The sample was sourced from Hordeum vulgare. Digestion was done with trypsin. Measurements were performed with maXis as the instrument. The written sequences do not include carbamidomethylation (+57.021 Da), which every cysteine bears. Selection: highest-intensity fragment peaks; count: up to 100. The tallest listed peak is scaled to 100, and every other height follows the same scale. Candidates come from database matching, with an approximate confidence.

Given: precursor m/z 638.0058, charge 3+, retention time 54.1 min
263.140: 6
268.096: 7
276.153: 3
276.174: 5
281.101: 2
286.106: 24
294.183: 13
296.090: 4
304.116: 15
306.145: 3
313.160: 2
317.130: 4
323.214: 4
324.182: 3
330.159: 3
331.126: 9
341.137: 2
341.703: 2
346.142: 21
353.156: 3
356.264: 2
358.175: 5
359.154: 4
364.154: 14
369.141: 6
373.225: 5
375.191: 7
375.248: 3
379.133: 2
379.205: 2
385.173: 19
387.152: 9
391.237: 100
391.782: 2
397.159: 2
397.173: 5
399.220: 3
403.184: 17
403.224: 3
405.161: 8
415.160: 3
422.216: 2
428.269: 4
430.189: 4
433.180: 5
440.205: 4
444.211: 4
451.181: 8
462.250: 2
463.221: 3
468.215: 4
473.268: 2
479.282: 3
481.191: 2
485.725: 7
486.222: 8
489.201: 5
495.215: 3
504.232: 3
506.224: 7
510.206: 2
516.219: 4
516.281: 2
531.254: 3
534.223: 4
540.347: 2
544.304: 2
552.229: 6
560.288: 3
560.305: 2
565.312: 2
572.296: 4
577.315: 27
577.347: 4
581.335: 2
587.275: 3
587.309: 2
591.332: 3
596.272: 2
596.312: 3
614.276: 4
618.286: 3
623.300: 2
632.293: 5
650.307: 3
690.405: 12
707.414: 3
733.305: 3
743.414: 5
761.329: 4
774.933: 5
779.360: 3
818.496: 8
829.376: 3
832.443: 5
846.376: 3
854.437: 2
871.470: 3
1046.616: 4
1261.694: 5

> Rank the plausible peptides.
FTDSTVQSDIKLWPFK
Assignment confidence: 0.99

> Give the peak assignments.
y2+ (294.18); y3+ (391.24); y4+ (577.32); y5+ (690.41); y6+ (818.50); y8+ (1046.62); y10+ (1261.69); y13++ (774.93); y14++ (832.44); b3+ (364.15); b4+ (451.18); b5+ (552.23); b7+ (779.36); y2-H2O+ (276.17); y3-H2O+ (373.23); y4-NH3+ (560.29); b3-H2O+ (346.14); b4-H2O+ (433.18); b5-H2O+ (534.22); int TDS-H2O (286.11); int TDS (304.12); int QSD (331.13); int DSTV (403.18); int TDST (405.16); int KLW (428.27); int QSDI (444.21)

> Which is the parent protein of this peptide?
Heat shock cognate 70 kDa protein (LOC123402646, A0A8I7BHK8), residues 81 to 96 (other genes whose proteins hold it: 1).

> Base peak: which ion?
The ion y3+ gives the peak at m/z 391.237; it corresponds to the last 3 residues (PFK), charge 1+.